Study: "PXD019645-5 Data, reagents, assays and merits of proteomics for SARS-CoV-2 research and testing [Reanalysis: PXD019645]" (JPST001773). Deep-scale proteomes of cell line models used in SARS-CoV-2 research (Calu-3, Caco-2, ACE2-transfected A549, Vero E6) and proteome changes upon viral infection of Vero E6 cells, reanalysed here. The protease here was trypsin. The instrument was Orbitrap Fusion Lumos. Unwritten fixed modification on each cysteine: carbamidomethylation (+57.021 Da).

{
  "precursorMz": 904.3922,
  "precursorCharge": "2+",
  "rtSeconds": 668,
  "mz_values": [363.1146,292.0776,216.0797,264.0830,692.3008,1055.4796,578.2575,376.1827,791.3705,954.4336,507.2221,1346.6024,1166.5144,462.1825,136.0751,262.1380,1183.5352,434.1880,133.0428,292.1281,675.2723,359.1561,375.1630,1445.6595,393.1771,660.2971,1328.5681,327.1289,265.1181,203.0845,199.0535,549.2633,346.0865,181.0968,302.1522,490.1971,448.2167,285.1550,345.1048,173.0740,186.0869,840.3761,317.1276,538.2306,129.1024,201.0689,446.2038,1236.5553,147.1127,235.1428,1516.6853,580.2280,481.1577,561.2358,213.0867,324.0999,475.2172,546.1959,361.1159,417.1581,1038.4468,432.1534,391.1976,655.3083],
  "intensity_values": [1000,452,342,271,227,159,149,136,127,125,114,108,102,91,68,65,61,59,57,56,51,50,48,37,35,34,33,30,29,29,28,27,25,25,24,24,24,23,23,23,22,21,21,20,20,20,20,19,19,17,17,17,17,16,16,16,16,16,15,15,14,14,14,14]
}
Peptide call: CMAVYQTYVNAMNDK
Assignment confidence: 0.99
PTMs: only the fixed ones | Molecular formula: C76H118N20O25S3 | Monoisotopic mass: 1806.7739 Da | Intensity explained: 83% | Bond coverage: 13 of 14 | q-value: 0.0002 | Precursor neutral mass: 1806.770 Da | Residues the ladder does not order: C1-M2
Fragment annotation:
m/z 129.1024: y1-H2O
m/z 133.0428: a1
m/z 136.0751: imm. Y
m/z 147.1127: y1
m/z 186.0869: internal-NA
m/z 203.0845: internal-MA
m/z 262.1380: y2
m/z 264.0830: a2
m/z 265.1181: internal-TY
m/z 285.1550: internal-VNA
m/z 292.0776: b2
m/z 292.1281: internal-YQ
m/z 302.1522: internal-MAV
m/z 317.1276: internal-NAM
m/z 345.1048: b3-H2O
m/z 359.1561: y3-NH3
m/z 361.1159: internal-MND
m/z 363.1146: b3
m/z 375.1630: internal-YQT-H2O
m/z 376.1827: y3
m/z 391.1976: internal-VYQ
m/z 393.1771: internal-YQT
m/z 432.1534: internal-AMND
m/z 434.1880: a4
m/z 448.2167: internal-YVNA
m/z 462.1825: b4
m/z 490.1971: y4-NH3
m/z 507.2221: y4
m/z 561.2358: y5-NH3
m/z 578.2575: y5
m/z 675.2723: y6-NH3
m/z 692.3008: y6
m/z 791.3705: y7
m/z 954.4336: y8
m/z 1038.4468: y9-NH3
m/z 1055.4796: y9
m/z 1166.5144: y10-NH3
m/z 1183.5352: y10
m/z 1346.6024: y11
m/z 1445.6595: y12